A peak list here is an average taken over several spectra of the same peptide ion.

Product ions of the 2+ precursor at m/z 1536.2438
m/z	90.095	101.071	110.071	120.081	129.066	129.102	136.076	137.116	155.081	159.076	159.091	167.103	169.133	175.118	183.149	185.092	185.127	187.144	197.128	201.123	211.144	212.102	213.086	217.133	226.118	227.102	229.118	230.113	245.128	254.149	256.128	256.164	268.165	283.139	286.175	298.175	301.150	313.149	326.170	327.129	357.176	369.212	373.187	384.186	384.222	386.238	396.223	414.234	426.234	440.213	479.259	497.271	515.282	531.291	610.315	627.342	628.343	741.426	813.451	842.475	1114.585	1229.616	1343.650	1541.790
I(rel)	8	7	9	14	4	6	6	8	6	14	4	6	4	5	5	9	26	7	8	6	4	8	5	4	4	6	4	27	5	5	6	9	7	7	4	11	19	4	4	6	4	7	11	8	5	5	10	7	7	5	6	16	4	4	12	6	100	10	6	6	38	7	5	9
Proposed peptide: TGAALTLDGATFSSETTLNN(deam)GTNTIPFQ(deam)AR
Match probability: 0.20
Close rivals: TGAALTLDGATFSSETTLNN(deam)GTN(deam)TIPFQAR (0.15); TGAALTLDGATFSSETTLN(deam)N(deam)GTNTIPFQAR (0.15)
Annotated peaks (first sequence): y1 175.12 | b2 159.08 | b3 230.11 | b4 301.15 | b5 414.23 | b6 515.28 | b3-H2O 212.10 | b4-H2O 283.14 | b5-H2O 396.22 | b6-H2O 497.27 | a5 386.24 | int(AAL) 256.16 | int(ALT-H2O) 268.17 | int(ALT) 286.18 | int(LDGA) 357.18 | int(NTIP) 426.23 | Imm-F 120.08

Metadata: Species sampled: Escherichia coli. These are HCD spectra.